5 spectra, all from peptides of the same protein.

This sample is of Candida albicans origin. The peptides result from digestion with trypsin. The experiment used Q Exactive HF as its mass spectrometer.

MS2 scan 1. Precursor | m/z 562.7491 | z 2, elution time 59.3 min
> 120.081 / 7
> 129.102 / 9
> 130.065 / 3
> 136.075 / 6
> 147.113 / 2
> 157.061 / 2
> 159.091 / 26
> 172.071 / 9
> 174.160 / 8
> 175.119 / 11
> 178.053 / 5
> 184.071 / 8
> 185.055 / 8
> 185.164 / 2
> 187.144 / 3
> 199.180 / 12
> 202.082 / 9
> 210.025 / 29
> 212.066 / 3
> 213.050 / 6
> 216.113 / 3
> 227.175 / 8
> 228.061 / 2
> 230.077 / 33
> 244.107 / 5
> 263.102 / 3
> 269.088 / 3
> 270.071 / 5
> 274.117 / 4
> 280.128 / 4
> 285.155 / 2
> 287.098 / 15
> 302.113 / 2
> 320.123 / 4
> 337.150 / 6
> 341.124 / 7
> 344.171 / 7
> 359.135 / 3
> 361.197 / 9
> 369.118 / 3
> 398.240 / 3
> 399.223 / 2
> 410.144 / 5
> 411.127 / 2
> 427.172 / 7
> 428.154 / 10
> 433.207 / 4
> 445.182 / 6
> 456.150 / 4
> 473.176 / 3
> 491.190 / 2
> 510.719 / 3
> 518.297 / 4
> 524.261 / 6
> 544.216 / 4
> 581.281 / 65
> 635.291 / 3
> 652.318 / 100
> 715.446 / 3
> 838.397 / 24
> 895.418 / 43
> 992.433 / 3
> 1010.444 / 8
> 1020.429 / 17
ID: NDGWAGYWR, probability 99%
Fragment assignments:
652.318	y5
581.281	y4
895.418	y7
230.077	b2
159.091	Imm-W
838.397	y6
287.098	b3
175.119	y1
361.197	y2
202.082	a2
1010.444	y8
344.171	y2-NH3
445.182	a4
524.261	y3
213.050	b2-NH3
136.075	Imm-Y
270.071	b3-NH3
244.107	GW internal
456.150	b4-NH3
544.216	b5
473.176	b4
212.066	b2-H2O
635.291	y5-NH3
269.088	b3-H2O
992.433	y8-H2O
216.113	GW-CO internal
359.135	DGW internal

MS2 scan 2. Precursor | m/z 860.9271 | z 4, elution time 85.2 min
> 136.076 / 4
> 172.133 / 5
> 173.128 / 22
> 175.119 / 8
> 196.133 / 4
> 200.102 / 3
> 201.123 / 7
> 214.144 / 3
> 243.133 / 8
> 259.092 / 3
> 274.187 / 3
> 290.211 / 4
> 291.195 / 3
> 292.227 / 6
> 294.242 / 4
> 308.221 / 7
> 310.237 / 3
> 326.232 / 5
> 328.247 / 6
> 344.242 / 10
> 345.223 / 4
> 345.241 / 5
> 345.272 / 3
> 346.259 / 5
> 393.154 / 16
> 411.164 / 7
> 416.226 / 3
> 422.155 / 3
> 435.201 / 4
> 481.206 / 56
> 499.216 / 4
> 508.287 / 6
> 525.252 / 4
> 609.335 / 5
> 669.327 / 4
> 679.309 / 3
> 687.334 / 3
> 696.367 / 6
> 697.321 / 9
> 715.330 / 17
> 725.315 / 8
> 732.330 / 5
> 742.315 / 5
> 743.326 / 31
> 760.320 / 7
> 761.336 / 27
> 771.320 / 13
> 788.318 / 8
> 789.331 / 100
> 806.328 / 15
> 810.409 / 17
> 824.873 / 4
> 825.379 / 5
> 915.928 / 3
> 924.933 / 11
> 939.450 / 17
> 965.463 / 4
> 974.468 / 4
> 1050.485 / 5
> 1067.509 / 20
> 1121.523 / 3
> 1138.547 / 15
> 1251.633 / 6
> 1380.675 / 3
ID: SIGQLVIEHYADTYEEVLELAQENSTYAVR, probability 99%
Fragment assignments:
173.128	a2
1067.509	y9
939.450	y8
810.409	y7
1138.547	y10
924.933	b16++
175.119	y1
201.123	b2
696.367	y6
508.287	y4
1251.633	y11
1050.485	y9-NH3
609.335	y5
136.076	Imm-Y
525.252	y9-H2O++
345.223	y3
965.463	b17-H2O++
974.468	b17++
274.187	y2
1380.675	y12
1121.523	y10-NH3
422.155	YEE internal
915.928	b16-H2O++

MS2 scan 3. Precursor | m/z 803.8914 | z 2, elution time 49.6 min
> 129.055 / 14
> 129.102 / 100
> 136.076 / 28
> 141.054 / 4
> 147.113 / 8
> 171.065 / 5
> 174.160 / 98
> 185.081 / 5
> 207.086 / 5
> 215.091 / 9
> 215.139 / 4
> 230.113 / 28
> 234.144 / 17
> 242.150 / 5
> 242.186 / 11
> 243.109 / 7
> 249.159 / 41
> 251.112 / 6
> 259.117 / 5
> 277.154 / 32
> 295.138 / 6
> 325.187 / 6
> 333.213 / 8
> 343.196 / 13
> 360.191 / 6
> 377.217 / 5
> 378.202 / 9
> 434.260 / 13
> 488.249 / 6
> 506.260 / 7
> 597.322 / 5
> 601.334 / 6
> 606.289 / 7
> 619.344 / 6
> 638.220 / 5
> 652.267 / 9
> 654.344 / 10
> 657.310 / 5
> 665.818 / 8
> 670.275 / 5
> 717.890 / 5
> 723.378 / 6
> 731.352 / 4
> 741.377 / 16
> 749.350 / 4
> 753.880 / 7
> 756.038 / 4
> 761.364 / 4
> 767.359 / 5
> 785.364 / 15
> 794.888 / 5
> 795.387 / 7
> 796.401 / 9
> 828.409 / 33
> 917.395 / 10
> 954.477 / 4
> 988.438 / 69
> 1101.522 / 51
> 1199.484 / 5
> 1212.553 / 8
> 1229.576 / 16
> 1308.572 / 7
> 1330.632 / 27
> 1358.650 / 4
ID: YLTQLC[Carbamidomethyl]SSGYTVSK, probability 99%
Fragment assignments:
129.102	y1-H2O
988.438	y9
1101.522	y10
249.159	a2
828.409	y8
277.154	b2
230.113	TQ internal
136.076	Imm-Y
1330.632	y12
234.144	y2
1229.576	y11
741.377	y7
343.196	LTQ internal
434.260	y4
654.344	y6
378.202	b3
665.818	y12++
333.213	y3
147.113	y1
1212.553	y11-NH3
506.260	b4
795.387	prec-H2O++ isotope
606.289	y11-H2O++
325.187	LTQ-H2O internal
360.191	b3-H2O
488.249	b4-H2O
619.344	b5
601.334	b5-H2O
794.888	prec-H2O++
597.322	y5
657.310	y12-NH3++
242.150	QL internal
761.364	b6-H2O
215.139	LT internal

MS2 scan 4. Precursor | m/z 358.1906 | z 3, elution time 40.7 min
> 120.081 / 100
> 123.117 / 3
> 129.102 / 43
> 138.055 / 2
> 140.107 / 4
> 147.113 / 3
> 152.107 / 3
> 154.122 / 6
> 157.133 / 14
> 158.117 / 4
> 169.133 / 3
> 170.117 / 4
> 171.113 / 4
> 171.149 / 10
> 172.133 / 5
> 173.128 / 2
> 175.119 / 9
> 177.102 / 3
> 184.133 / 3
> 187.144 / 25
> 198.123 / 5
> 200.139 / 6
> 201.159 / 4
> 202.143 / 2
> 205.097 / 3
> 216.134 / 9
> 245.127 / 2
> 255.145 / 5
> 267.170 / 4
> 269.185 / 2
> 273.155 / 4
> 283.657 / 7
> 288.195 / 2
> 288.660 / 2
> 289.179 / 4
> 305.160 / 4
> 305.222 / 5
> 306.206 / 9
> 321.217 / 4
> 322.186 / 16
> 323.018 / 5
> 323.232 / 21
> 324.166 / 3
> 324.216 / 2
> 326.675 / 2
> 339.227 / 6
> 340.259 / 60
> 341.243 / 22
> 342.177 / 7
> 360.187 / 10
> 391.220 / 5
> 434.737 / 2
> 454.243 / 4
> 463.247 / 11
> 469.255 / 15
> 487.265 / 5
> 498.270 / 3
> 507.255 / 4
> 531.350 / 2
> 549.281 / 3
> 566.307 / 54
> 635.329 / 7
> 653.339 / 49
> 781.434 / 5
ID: FGSKSPFFR, probability 99%
Fragment assignments:
120.081	Imm-F
566.307	y4
653.339	y5
322.186	y2
469.255	y3
463.247	y8++
360.187	GSKS internal
216.134	SK internal
175.119	y1
283.657	y4++
635.329	y5-H2O
255.145	GSK-H2O internal
781.434	y6
391.220	y6++
198.123	SK-H2O internal
305.160	y2-NH3
507.255	b5
454.243	y8-H2O++
273.155	GSK internal
177.102	a2
549.281	y4-NH3
205.097	b2
434.737	y7++
245.127	b5-H2O++

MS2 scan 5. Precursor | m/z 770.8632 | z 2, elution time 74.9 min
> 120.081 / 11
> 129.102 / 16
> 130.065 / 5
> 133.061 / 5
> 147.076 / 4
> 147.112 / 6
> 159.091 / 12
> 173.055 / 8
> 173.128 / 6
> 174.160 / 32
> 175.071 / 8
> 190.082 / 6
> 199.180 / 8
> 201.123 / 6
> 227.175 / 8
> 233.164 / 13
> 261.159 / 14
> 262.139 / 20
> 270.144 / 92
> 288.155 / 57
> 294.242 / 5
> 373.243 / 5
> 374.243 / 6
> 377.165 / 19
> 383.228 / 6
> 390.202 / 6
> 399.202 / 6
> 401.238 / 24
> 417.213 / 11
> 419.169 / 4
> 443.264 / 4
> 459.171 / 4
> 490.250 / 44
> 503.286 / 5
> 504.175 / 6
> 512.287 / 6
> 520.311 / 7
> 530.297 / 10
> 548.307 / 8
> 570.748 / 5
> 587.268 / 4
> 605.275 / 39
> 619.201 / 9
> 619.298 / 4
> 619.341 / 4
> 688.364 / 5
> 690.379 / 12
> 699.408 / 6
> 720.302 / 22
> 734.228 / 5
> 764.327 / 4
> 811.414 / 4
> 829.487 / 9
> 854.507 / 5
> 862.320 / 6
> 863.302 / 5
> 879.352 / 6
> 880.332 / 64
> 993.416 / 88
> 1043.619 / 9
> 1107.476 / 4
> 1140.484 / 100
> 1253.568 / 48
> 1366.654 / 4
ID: SSILFLC[Carbamidomethyl]DDLDDK, probability 99%
Fragment assignments:
1140.484	y9
270.144	b3-H2O
993.416	y8
880.332	y7
288.155	b3
1253.568	y10
490.250	y4
605.275	y5
401.238	b4
720.302	y6
262.139	y2
377.165	y3
129.102	y1-H2O
261.159	LF internal
233.164	LF-CO internal
120.081	Imm-F
530.297	b5-H2O
227.175	IL internal
175.071	b2
548.307	b5
199.180	IL-CO internal
520.311	a5
374.243	ILF internal
504.175	LC[Carbamidomethyl]DD internal
201.123	SI internal
173.128	SI-CO internal
383.228	b4-H2O
147.112	y1
862.320	y7-H2O
373.243	a4
570.748	y9++
863.302	y7-NH3
1366.654	y11
147.076	a2
459.171	DDLD internal
587.268	y5-H2O

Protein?
pH-regulated antigen PRA1 (PRA1, P87020).

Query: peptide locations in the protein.
FGSKSPFFR (76-84), SSILFLCDDLDDK (109-121), NDGWAGYWR (124-132), YLTQLCSSGYTVSK (152-165), SIGQLVIEHYADTYEEVLELAQENSTYAVR (185-214).

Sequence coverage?
Sequence coverage is 25% (75 of 299 residues).